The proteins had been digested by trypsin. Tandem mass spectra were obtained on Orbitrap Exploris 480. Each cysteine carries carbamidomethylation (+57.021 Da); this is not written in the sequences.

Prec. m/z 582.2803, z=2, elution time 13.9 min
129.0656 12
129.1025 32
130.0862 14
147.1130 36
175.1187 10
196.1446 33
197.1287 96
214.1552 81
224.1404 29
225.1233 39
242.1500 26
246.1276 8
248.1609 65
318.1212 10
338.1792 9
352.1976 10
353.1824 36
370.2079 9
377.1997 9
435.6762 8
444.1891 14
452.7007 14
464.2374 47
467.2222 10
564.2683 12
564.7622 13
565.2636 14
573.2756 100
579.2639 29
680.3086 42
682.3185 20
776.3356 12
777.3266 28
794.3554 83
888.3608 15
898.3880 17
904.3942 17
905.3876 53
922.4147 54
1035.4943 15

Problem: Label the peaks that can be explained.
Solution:
147.11,y1
248.16,y2
377.20,y3
464.24,y4
579.26,y5
680.31,y6
794.36,y7
922.41,y8
1035.49,y9
242.15,b2
370.21,b3
129.10,y1-H2O
130.09,y1-NH3
776.34,y7-H2O
777.33,y7-NH3
904.39,y8-H2O
905.39,y8-NH3
452.70,y8-H2O 2+
224.14,b2-H2O
225.12,b2-NH3
352.20,b3-H2O
353.18,b3-NH3
467.22,b4-NH3
682.32,b6-H2O
898.39,b8-H2O
214.16,a2
573.28,prec-H2O 2+

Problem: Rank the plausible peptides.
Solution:
1. QLQNTDSETK, probability 99%

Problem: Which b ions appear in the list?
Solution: b2 and b3.